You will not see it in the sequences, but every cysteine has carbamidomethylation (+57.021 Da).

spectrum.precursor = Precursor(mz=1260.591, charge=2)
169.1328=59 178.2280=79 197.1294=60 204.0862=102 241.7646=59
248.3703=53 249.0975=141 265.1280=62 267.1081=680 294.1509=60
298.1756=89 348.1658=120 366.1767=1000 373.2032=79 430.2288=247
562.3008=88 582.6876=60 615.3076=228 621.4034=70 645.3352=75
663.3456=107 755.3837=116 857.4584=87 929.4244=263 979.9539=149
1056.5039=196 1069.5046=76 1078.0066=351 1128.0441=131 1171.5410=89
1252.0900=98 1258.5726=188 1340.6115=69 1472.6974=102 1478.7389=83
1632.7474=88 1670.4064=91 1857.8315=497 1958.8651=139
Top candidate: EHVPVTPQCTLSDQNAQGQGPEK
Certainty: near certain, 99%
Other candidates: none found
Modified residues: only the fixed ones
Elemental formula: C104H166N32O39S
Matched intensity: 82%
Bond coverage: 12 of 22
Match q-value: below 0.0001
Fragment assignments: 366.1767 -> b3, 267.1081 -> b2, 1857.8315 -> y17, 1078.0066 -> y20 2+, 929.4244 -> y17 2+, 430.2288 -> y4, 615.3076 -> y6, 1056.5039 -> y10, 1258.5726 -> y12, 979.9539 -> y18 2+, 249.0975 -> b2-H2O, 1958.8651 -> y18, 348.1658 -> b3-H2O, 663.3456 -> b6, 1472.6974 -> y14, 1252.0900 -> p-NH3 2+, 298.1756 -> int PVT, 1171.5410 -> y11, 562.3008 -> b5, 1632.7474 -> y15, 373.2032 -> y3, 1069.5046 -> y20-NH3 2+, 645.3352 -> b6-H2O, 197.1294 -> int VP, 169.1328 -> int VP-CO

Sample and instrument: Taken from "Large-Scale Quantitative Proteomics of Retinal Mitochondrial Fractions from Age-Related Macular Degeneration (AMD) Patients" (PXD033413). The sample material stems from Homo sapiens. Recorded for this sample: material: retinal pigment epithelium, organelle-enriched fraction; clinical group: early AMD (Minnesota Grading System stage 2). Digestion protease: trypsin. The mass spectrometer used for acquisition was Orbitrap Fusion Lumos.